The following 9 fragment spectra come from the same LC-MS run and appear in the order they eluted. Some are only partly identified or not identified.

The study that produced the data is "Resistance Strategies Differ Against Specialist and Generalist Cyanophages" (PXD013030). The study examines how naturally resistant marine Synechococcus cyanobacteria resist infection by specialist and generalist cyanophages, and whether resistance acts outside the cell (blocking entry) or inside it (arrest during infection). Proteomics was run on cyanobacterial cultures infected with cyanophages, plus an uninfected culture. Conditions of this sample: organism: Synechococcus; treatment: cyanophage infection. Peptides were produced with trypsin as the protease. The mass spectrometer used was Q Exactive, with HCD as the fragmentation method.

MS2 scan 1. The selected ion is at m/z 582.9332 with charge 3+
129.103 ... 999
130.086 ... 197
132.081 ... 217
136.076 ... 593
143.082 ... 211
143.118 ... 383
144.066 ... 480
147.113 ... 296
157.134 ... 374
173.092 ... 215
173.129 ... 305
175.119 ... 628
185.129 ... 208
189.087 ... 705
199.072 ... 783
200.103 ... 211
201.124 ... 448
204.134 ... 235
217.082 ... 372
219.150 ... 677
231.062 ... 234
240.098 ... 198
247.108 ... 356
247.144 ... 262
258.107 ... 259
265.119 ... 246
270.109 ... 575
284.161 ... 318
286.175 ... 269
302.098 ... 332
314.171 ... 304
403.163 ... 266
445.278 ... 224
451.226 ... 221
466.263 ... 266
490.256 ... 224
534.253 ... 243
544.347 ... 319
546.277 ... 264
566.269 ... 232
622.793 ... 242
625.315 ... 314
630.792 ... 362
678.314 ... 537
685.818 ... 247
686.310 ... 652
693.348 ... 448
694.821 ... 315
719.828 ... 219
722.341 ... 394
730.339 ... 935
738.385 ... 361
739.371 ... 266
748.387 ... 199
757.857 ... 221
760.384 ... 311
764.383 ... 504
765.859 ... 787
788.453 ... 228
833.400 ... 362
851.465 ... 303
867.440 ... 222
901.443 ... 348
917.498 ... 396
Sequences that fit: {"DTAAQETEHAFAH(+15.99)FR": 0.70}
Assigned peaks: 175.119 -> y_1 +R | 546.277 -> y_4 +AH(+15.99)F | 693.348 -> y_5 +F | 764.383 -> y_6 +A | 901.443 -> y_7 +H | 451.226 -> y_7++ | 566.269 -> y_9++ +TE | 630.792 -> y_10++ +E | 694.821 -> y_11++ +Q | 730.339 -> y_12++ +A | 765.859 -> y_13++ +A | 217.082 -> b_2 +DT | 685.818 -> y_11-H2O++ | 686.310 -> y_11-NH3++ | 199.072 -> b_2-H2O | 270.109 -> b_3-H2O | 189.087 -> a_2

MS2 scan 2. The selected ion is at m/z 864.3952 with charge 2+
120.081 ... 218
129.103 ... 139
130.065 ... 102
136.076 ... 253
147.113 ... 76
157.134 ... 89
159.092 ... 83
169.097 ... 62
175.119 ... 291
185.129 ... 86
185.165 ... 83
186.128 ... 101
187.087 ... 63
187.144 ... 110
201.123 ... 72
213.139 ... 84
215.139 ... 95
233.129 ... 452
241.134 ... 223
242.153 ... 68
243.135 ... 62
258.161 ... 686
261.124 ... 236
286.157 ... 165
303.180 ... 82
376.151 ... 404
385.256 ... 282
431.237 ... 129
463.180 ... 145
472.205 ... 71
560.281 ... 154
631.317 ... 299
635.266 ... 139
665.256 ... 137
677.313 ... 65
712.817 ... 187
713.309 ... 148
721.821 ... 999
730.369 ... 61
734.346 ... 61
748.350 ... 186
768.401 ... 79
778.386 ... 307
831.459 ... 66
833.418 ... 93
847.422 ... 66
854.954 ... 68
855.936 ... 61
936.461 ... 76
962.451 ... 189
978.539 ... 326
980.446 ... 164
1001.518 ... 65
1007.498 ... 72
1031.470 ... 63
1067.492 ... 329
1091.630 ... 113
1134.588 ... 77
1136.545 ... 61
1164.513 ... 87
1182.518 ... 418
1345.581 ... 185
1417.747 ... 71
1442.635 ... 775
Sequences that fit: {"WVPYDSW(+15.99)FAEQQR": 0.75}
Assigned peaks: 175.119 -> y_1 +R | 303.180 -> y_2 +Q | 431.237 -> y_3 +Q | 560.281 -> y_4 +E | 631.317 -> y_5 +A | 778.386 -> y_6 +F | 1067.492 -> y_8 +SW(+15.99) | 1182.518 -> y_9 +D | 1345.581 -> y_10 +Y | 1442.635 -> y_11 +P | 721.821 -> y_11++ | 286.157 -> b_2 +WV | 962.451 -> y_7-H2O | 1164.513 -> y_9-H2O | 712.817 -> y_11-H2O++ | 713.309 -> y_11-NH3++ | 258.161 -> a_2 | 233.129 -> internal PY-CO | 261.124 -> internal PY | 376.151 -> internal PYD | 463.180 -> internal PYDS | 665.256 -> internal PYDSW(+15.99) | 120.081 -> imm(F) | 136.076 -> imm(Y) | 159.092 -> imm(W)

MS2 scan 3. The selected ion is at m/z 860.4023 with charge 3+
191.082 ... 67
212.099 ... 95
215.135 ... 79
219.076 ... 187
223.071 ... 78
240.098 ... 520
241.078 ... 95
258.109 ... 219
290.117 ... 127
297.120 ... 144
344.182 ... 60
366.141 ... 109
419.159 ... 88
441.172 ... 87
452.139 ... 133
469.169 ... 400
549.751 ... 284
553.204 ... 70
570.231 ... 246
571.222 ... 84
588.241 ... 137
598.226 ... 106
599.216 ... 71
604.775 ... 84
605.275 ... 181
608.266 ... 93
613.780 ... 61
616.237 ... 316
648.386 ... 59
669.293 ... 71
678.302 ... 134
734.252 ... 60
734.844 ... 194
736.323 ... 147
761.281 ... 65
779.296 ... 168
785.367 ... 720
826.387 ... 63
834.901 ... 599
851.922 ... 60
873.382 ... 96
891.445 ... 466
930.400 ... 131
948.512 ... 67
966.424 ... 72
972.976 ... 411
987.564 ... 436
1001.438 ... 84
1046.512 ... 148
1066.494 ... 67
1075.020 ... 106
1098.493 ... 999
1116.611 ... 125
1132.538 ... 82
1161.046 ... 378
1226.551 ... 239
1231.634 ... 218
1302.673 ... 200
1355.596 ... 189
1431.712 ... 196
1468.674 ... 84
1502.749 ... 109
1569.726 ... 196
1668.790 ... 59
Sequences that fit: {"EQGN(+0.98)GFYLVTLEQPAGHQC(+57.02)LC(+57.02)R with an M+1 precursor": 0.90}
Modifications: deamidation on N4, carbamidomethylation on C19 and carbamidomethylation on C21 | Calculated mass: 2577.1740 Da | Residues the ladder does not order: E1-Q2, C19-R22
Assigned peaks: 608.266 -> y_4 | 736.323 -> y_5 +Q | 873.382 -> y_6 +H | 930.400 -> y_7 +G | 1001.438 -> y_8 +A | 1098.493 -> y_9 +P | 549.751 -> y_9++ | 1226.551 -> y_10 +Q | 613.780 -> y_10++ | 1355.596 -> y_11 +E | 678.302 -> y_11++ | 1468.674 -> y_12 +L | 734.844 -> y_12++ | 1569.726 -> y_13 +T | 785.367 -> y_13++ | 1668.790 -> y_14 +V | 834.901 -> y_14++ | 891.445 -> y_15++ +L | 972.976 -> y_16++ +Y | 1046.512 -> y_17++ +F | 1075.020 -> y_18++ +G | 1132.538 -> y_19++ +N(+0.98) | 1161.046 -> y_20++ +G | 258.109 -> b_2 +EQ | 669.293 -> y_11-H2O++ | 826.387 -> y_14-NH3++ | 240.098 -> b_2-H2O | 297.120 -> b_3-H2O | 469.169 -> b_5-H2O | 616.237 -> b_6-H2O | 779.296 -> b_7-H2O | 344.182 -> internal TLE

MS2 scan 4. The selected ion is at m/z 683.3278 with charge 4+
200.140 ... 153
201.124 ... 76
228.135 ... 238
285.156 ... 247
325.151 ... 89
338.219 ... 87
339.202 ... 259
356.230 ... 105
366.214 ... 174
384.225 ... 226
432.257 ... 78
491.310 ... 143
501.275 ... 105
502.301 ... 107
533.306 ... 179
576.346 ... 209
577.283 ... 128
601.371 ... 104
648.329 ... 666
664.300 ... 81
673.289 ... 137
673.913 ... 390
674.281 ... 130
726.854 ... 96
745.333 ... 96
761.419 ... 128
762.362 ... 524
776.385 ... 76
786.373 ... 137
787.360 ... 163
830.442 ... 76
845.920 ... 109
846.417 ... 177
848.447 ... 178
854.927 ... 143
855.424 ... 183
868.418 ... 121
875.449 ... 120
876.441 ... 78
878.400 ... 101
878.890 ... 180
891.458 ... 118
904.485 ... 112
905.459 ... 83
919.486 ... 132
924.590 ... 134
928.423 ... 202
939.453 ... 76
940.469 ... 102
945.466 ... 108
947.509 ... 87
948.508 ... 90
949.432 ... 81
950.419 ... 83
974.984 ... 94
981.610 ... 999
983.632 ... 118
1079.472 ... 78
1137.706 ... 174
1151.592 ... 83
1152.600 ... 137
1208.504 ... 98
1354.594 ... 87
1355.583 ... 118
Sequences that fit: {"TREGN(+0.98)DLYEEFKESGVINADDLSK": 0.80}
Assigned peaks: 577.283 -> y_5 | 648.329 -> y_6 +A | 762.362 -> y_7 +N | 875.449 -> y_8 +I | 674.281 -> b_6 | 787.360 -> b_7 +L | 950.419 -> b_8 +Y | 1079.472 -> b_9 +E | 1208.504 -> b_10 +E | 1355.583 -> b_11 +F | 878.890 -> b_15++ | 928.423 -> b_16++ +V | 745.333 -> y_7-NH3 | 384.225 -> internal GVIN

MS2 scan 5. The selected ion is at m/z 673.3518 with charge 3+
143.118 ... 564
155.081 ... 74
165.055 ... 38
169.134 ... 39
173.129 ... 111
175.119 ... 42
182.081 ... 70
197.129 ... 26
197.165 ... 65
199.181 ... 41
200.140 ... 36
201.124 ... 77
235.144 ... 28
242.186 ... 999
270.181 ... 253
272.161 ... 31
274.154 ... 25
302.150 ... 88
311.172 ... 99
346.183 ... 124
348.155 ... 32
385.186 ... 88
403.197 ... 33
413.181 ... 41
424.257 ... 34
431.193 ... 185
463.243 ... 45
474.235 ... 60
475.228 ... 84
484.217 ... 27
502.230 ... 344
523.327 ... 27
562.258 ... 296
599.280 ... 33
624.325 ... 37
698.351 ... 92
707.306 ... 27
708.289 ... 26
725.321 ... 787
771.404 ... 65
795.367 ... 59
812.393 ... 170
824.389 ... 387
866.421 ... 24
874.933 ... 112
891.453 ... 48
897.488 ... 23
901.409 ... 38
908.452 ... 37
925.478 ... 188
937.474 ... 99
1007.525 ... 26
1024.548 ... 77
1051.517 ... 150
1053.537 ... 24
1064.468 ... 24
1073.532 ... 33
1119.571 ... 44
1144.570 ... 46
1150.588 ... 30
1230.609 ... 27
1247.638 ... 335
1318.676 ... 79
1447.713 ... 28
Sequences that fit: {"(+57.02)-LVPGFEAPVNLVYSEGNR": 0.65}
Assigned peaks: 175.119 -> y_1 +R | 346.183 -> y_3 +GN | 475.228 -> y_4 +E | 562.258 -> y_5 +S | 725.321 -> y_6 +Y | 824.389 -> y_7 +V | 937.474 -> y_8 +L | 1051.517 -> y_9 +N | 1150.588 -> y_10 +V | 1247.638 -> y_11 +P | 624.325 -> y_11++ | 1318.676 -> y_12 +A | 1447.713 -> y_13 +E | 874.933 -> y_16++ +PGF | 270.181 -> b_2 +(+57.02)-LV | 424.257 -> b_4 +PG | 771.404 -> b_7 +FEA | 707.306 -> y_6-H2O | 708.289 -> y_6-NH3 | 1230.609 -> y_11-NH3 | 866.421 -> y_16-NH3++ | 143.118 -> a_1 | 242.186 -> a_2 | 155.081 -> internal PG | 169.134 -> internal VP-CO | 197.129 -> internal VP | 302.150 -> internal PGF | 311.172 -> internal PVN | 348.155 -> internal FEA | 431.193 -> internal PGFE | 502.230 -> internal PGFEA | 523.327 -> internal PVNLV | 599.280 -> internal PGFEAP

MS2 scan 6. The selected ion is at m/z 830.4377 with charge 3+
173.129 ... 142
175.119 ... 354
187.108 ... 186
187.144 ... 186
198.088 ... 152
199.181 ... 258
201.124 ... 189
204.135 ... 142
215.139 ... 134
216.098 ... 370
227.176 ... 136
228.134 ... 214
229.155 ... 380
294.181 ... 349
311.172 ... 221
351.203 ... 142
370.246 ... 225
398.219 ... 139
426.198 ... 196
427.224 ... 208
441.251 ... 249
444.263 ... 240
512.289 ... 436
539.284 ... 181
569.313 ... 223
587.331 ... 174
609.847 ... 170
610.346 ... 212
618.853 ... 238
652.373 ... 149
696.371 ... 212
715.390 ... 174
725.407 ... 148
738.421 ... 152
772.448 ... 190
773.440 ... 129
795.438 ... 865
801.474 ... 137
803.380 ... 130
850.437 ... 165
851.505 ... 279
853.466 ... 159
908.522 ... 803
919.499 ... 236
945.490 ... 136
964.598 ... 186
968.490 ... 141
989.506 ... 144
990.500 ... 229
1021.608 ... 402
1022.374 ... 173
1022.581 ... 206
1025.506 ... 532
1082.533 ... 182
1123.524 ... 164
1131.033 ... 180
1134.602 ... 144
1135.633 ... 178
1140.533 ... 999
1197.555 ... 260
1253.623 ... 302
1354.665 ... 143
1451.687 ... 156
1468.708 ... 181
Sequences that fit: unidentified

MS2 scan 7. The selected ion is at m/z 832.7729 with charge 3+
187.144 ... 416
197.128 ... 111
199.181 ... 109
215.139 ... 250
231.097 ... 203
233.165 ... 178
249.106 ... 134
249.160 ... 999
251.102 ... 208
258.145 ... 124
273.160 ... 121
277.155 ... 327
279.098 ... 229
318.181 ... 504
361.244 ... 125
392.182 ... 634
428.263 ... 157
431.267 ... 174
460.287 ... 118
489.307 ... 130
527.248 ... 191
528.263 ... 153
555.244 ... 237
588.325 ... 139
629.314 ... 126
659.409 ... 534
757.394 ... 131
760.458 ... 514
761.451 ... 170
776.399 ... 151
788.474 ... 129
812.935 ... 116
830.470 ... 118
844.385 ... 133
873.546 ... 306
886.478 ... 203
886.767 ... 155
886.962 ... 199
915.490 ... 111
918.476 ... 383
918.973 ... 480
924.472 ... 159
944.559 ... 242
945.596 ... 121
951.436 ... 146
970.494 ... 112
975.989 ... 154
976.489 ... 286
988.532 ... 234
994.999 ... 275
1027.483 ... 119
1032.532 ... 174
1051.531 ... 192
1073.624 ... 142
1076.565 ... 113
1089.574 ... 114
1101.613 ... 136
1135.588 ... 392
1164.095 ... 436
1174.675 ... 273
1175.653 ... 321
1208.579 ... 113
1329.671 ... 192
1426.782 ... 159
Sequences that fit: {"TIEEGVNTNSYLTEALTGIQTIK with an M+1 precursor": 0.99}
Modifications: none | Calculated mass: 2494.2803 Da | Residues the ladder does not order: T1-I2, E4-V6, N7-L12, E14-A15, G18-I19, T21-K23
Assigned peaks: 361.244 -> y_3 +TIK | 489.307 -> y_4 +Q | 659.409 -> y_6 +GI | 760.458 -> y_7 +T | 873.546 -> y_8 +L | 1073.624 -> y_10 +EA | 1174.675 -> y_11 +T | 1076.565 -> y_20++ | 215.139 -> b_2 +TI | 629.314 -> b_6 | 428.263 -> y_8-H2O++ | 197.128 -> b_2-H2O | 1027.483 -> b_10-H2O | 187.144 -> a_2

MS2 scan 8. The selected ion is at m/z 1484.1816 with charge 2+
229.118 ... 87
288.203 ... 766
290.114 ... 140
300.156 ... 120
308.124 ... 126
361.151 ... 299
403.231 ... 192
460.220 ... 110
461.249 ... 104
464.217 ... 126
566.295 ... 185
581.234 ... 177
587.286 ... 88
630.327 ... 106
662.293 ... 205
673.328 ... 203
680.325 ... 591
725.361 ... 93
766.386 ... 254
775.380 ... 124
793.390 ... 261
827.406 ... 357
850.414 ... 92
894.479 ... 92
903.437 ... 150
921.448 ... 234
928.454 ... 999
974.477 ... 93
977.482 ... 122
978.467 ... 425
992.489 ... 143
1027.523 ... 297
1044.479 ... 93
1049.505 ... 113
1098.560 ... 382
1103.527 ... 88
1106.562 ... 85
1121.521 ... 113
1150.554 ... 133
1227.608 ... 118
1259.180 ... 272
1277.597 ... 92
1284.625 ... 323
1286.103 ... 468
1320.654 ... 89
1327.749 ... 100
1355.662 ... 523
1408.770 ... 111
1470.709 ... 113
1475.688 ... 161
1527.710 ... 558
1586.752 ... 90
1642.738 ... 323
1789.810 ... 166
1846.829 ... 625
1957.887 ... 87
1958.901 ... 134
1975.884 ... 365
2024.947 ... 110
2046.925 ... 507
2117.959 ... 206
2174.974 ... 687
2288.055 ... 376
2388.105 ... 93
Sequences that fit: {"GYSAW(+15.99)VLGAAEGFDGDAGEAVTFNYDLR": 0.75}
Assigned peaks: 288.203 -> y_2 +LR | 403.231 -> y_3 +D | 566.295 -> y_4 +Y | 827.406 -> y_6 +FN | 928.454 -> y_7 +T | 1027.523 -> y_8 +V | 1098.560 -> y_9 +A | 1227.608 -> y_10 +E | 1284.625 -> y_11 +G | 1355.662 -> y_12 +A | 1527.710 -> y_14 +GD | 1642.738 -> y_15 +D | 1789.810 -> y_16 +F | 1846.829 -> y_17 +G | 1975.884 -> y_18 +E | 2046.925 -> y_19 +A | 2117.959 -> y_20 +A | 2174.974 -> y_21 +G | 308.124 -> b_3 +GYS | 581.234 -> b_5 +AW(+15.99) | 793.390 -> b_7 +VL | 850.414 -> b_8 +G | 921.448 -> b_9 +A | 992.489 -> b_10 +A | 1121.521 -> b_11 +E | 1286.103 -> y_24-H2O++ | 290.114 -> b_3-H2O | 361.151 -> b_4-H2O | 662.293 -> b_6-H2O | 775.380 -> b_7-H2O | 903.437 -> b_9-H2O | 974.477 -> b_10-H2O | 1103.527 -> b_11-H2O | 229.118 -> internal DL | 300.156 -> internal EAV | 460.220 -> internal SAW(+15.99)V

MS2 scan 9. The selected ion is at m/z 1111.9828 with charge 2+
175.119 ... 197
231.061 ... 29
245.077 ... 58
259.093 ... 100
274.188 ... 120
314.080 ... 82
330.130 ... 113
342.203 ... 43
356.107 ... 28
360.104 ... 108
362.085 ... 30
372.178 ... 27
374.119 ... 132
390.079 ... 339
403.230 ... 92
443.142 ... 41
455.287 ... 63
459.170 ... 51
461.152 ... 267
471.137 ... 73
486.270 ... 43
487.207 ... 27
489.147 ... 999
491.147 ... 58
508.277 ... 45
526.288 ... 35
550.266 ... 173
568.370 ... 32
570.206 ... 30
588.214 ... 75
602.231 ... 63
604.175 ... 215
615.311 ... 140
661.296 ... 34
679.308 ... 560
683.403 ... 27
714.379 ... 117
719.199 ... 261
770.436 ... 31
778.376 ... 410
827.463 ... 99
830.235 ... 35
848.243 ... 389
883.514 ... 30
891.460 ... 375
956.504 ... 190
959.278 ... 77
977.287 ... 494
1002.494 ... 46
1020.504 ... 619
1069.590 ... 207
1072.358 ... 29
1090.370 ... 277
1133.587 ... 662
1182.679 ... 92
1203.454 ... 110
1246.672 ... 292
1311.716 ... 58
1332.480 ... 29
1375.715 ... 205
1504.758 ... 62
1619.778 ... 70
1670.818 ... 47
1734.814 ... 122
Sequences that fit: {"C(+39.99)DMVDDEEIIELVEM(+15.99)EVR": 0.70}
Assigned peaks: 175.119 -> y_1 +R | 274.188 -> y_2 +V | 403.230 -> y_3 +E | 550.266 -> y_4 +M(+15.99) | 679.308 -> y_5 +E | 778.376 -> y_6 +V | 891.460 -> y_7 +L | 1020.504 -> y_8 +E | 1133.587 -> y_9 +I | 1246.672 -> y_10 +I | 1375.715 -> y_11 +E | 1504.758 -> y_12 +E | 1619.778 -> y_13 +D | 1734.814 -> y_14 +D | 390.079 -> b_3 +C(+39.99)DM | 489.147 -> b_4 +V | 604.175 -> b_5 +D | 719.199 -> b_6 +D | 848.243 -> b_7 +E | 977.287 -> b_8 +E | 1090.370 -> b_9 +I | 1203.454 -> b_10 +I | 486.270 -> y_4-CH4SO | 615.311 -> y_5-CH4SO | 661.296 -> y_5-H2O | 714.379 -> y_6-CH4SO | 827.463 -> y_7-CH4SO | 956.504 -> y_8-CH4SO | 1002.494 -> y_8-H2O | 1069.590 -> y_9-CH4SO | 1182.679 -> y_10-CH4SO | 1311.716 -> y_11-CH4SO | 1670.818 -> y_14-CH4SO | 471.137 -> b_4-H2O | 830.235 -> b_7-H2O | 959.278 -> b_8-H2O | 1072.358 -> b_9-H2O | 362.085 -> a_3 | 461.152 -> a_4 | 231.061 -> internal DD | 245.077 -> internal DE | 259.093 -> internal EE | 330.130 -> internal VDD | 342.203 -> internal ELV | 356.107 -> internal DEE-H2O | 360.104 -> internal DDE | 372.178 -> internal EEI | 374.119 -> internal DEE | 455.287 -> internal IELV | 459.170 -> internal VDDE | 487.207 -> internal DEEI